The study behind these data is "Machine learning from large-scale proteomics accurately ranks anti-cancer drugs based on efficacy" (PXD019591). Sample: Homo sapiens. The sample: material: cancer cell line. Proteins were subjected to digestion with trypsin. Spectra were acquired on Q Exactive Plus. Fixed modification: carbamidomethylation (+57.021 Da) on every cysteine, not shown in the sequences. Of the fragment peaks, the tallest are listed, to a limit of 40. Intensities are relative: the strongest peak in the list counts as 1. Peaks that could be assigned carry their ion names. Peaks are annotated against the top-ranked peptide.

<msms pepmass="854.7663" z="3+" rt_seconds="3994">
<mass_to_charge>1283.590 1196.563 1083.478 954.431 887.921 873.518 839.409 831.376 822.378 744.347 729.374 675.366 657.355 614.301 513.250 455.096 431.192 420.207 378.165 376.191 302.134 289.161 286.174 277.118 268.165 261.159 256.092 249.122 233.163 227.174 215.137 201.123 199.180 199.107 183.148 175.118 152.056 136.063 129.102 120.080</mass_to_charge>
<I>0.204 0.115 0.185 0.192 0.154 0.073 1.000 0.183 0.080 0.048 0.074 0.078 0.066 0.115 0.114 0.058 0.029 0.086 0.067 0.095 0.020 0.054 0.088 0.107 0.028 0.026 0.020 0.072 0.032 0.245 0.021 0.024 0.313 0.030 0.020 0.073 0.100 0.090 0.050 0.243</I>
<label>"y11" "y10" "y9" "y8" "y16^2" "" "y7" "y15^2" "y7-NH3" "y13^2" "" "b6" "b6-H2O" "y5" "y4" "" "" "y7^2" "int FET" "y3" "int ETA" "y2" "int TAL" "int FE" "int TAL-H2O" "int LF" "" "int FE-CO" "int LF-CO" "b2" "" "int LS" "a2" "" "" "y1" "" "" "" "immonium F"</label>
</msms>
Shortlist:
#1 LLFETALLSSGFSLEDPQTHSNR	high
Modified residues: none; Calculated mass: 2561.2762 Da; Cleavages seen: 15 of 22; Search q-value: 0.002; From protein: Heat shock protein HSP 90-beta (HSP90AB1, P08238); Protein positions: 657-679; Precursor neutral mass: 2561.277 Da; Termini: one end was not made by the enzyme